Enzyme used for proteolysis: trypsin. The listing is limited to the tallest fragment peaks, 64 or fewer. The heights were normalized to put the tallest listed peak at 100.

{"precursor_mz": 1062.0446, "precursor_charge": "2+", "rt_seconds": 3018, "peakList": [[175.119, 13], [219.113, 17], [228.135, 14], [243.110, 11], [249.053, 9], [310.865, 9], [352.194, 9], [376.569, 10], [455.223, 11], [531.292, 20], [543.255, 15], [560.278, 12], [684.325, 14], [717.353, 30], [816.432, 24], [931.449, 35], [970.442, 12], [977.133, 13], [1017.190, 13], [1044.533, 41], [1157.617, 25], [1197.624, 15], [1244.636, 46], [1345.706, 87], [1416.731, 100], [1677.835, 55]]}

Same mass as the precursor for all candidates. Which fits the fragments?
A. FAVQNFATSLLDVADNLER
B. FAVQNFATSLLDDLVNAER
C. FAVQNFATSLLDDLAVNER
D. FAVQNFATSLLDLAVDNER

Selected: A, FAVQNFATSLLDVADNLER. Matched b and y ions: 13 for A, 11 for B, 11 for C and 11 for D.

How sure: 99%
Fragment ions:
175.12: y1
219.11: b2
228.14: internal-VQ
243.11: internal-QN
531.29: y4
543.26: b5-NH3
560.28: b5
717.35: y6
816.43: y7
931.45: y8
1044.53: y9
1157.62: y10
1244.64: y11
1345.71: y12
1416.73: y13
1677.84: y15